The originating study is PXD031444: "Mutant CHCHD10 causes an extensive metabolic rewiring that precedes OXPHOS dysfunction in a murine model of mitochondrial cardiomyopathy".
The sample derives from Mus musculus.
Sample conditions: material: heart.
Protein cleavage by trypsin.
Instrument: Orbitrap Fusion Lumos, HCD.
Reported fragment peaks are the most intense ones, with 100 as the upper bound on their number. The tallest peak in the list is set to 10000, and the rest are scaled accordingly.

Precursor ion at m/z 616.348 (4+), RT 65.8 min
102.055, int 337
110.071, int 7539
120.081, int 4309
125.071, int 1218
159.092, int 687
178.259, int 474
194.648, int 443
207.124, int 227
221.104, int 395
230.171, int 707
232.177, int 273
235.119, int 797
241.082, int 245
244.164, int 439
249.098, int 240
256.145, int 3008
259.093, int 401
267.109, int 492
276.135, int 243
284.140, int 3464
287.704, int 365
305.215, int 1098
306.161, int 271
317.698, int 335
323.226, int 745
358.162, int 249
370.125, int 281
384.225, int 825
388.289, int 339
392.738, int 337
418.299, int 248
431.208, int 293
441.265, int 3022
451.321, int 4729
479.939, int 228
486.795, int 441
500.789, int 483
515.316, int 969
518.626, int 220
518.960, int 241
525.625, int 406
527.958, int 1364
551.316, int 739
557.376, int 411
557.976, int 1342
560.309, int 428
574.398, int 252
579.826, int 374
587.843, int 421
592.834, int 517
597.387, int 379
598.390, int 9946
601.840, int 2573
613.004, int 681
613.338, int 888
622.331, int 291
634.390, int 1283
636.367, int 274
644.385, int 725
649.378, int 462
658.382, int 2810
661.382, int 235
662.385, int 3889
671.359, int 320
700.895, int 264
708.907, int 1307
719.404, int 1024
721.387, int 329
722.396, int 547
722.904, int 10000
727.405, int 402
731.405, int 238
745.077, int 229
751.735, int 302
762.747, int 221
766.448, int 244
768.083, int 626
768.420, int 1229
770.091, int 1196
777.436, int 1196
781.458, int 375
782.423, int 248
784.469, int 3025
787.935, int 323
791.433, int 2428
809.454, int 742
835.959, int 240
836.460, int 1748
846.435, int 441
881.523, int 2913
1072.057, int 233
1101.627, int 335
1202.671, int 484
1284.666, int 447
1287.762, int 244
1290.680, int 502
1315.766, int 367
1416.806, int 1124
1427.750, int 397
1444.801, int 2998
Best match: (+304.21)-LRPTAEETLEHPWFK(+304.21)
Match confidence: 0.99
Cleavages seen: 11 of 14
Protein's organism: Mus musculus
Stretches of unproven order: P3-E6
Fragment ions:
ion	m/z
y1	451.321
y2	598.390
y3	784.469
y3^2	392.738
y4	881.523
y4^2	441.265
b1	418.299
b2	574.398
b2^2	287.704
b6^2	486.795
b7	1101.627
b7^2	551.316
b8	1202.671
b8^2	601.840
b9	1315.766
b9^2	658.382
b10	1444.801
b10^2	722.904
b11^2	791.433
b11^3	527.958
b12^3	560.309
b13^3	622.331
b14^3	671.359
y3-17^2	384.225
b2-17	557.376
b8-18^2	592.834
b9-18^2	649.378
b11-18^2	782.423
a9	1287.762
a10	1416.806
int(HP-28)	207.124
int(HP)	235.119
int(EE-18)	241.082
int(EH-18)	249.098
int(PW-28)	256.145
int(EE)	259.093
int(EH)	267.109
int(PW)	284.140
int(PWF)	431.208
immonium E	102.055
immonium H	110.071
immonium F	120.081
immonium W	159.092
intact tag	305.215